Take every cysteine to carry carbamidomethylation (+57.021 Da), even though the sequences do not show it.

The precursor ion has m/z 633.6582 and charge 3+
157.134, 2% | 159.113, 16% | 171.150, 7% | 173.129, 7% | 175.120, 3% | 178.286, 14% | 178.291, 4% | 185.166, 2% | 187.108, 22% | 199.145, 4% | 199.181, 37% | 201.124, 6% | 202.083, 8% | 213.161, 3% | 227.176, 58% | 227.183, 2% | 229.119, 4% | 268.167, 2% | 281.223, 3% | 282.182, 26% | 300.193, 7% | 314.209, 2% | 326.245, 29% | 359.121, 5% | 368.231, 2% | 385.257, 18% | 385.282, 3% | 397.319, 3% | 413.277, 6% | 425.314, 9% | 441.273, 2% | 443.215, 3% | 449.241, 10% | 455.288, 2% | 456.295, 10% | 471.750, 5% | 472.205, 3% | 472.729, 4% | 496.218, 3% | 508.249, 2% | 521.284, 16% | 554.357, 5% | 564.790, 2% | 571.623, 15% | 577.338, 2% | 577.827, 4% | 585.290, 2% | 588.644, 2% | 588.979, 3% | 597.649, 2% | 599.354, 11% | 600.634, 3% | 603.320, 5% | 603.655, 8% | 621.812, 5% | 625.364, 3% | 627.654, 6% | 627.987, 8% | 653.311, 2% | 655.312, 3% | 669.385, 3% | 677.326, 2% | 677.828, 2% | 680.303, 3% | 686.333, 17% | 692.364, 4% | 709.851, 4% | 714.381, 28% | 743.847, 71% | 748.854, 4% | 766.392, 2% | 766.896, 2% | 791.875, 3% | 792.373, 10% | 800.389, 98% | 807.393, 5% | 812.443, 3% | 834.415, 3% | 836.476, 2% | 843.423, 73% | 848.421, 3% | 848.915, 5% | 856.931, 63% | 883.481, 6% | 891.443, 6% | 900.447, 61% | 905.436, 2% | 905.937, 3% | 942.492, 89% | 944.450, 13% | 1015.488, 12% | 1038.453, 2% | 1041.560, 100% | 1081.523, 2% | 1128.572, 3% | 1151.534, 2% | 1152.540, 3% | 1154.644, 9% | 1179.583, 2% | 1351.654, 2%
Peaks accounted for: [(449.241, "y4+"), (577.338, "y5+ +K"), (692.364, "y6+ +D"), (807.393, "y7+ +D"), (944.450, "y8+ +H"), (472.729, "y8++"), (1015.488, "y9+ +A"), (508.249, "y9++"), (1128.572, "y10+ +I"), (564.790, "y10++"), (621.812, "y11++ +N"), (686.333, "y12++ +E"), (743.847, "y13++ +D"), (800.389, "y14++ +L"), (856.931, "y15++ +I"), (571.623, "y15+++"), (900.447, "y16++ +S"), (600.634, "y16+++"), (187.108, "b2+ +VS"), (300.193, "b3+ +I"), (413.277, "b4+ +L"), (677.326, "y12-H2O++"), (791.875, "y14-NH3++"), (848.421, "y15-NH3++"), (891.443, "y16-H2O++"), (282.182, "b3-H2O+"), (159.113, "a2+"), (385.282, "a4+"), (627.654, "parent-H2O+++"), (627.987, "parent-NH3+++"), (173.129, "internal SI-CO"), (199.181, "internal IL-CO"), (201.124, "internal SI"), (227.176, "internal IL"), (229.119, "internal LD"), (268.167, "internal PGL"), (314.209, "internal SIL"), (359.121, "internal DEN"), (472.205, "internal LDEN"), (496.218, "internal HDDK"), (677.828, "y12-H2O++ isotope"), (848.915, "y15-NH3++ isotope")]
Peptide candidates:
1. VSILDENIAHDDKPGLY, probability 0.99
Elemental formula: C84H131N21O29
Theoretical neutral mass: 1897.9422 Da
Cleavages seen: 13 of 16
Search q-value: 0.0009
Protein: Threonine--tRNA ligase (thrS, Q8XE27)
Measured neutral mass: 1897.953 Da
Cleavage: one end was not made by the enzyme
Stretches of unproven order: P14-Y17

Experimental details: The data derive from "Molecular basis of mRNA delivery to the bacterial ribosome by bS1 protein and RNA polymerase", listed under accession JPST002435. Sample species: Escherichia coli. Cleavage enzyme: trypsin. The fragmentation method was HCD, and the measurements were made on Orbitrap Fusion Lumos.